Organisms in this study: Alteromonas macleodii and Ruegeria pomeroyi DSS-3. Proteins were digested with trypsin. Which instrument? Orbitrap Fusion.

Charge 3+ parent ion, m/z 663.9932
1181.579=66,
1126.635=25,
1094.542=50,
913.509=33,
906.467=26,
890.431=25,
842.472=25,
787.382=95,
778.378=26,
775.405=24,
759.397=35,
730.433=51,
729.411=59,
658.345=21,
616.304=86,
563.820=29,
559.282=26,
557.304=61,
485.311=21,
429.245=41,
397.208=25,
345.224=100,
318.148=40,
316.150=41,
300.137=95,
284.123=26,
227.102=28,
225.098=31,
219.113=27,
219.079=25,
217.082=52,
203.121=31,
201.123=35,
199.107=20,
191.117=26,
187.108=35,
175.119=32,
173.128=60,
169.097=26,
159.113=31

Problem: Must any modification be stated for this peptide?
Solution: No.

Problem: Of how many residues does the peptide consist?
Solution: Peptide length = 19 residues.

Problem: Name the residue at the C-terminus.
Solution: The residue is arginine (R).

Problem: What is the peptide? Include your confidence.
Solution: VSMVPASHSSTFTTPDGLR [confident]

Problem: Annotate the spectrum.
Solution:
175.119 → y1 +R
345.224 → y3 +GL
557.304 → y5 +PD
658.345 → y6 +T
759.397 → y7 +T
906.467 → y8 +F
1094.542 → y10 +ST
1181.579 → y11 +S
787.382 → y15 2+
187.108 → b2 +VS
318.148 → b3 +M
778.378 → y15-H2O 2+
169.097 → b2-H2O
300.137 → b3-H2O
159.113 → a2
199.107 → internal-TP
219.079 → internal-SM
225.098 → internal-SH

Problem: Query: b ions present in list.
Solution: b2 and b3.

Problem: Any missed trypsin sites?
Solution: No missed cleavages.

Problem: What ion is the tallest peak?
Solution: Peak at m/z 345.224, assigned y3: the last 3 residues (GLR), charge 1+.

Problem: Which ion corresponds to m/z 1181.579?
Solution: Identity of m/z 1181.579: y11 - the last 11 residues (SSTFTTPDGLR), charge 1+.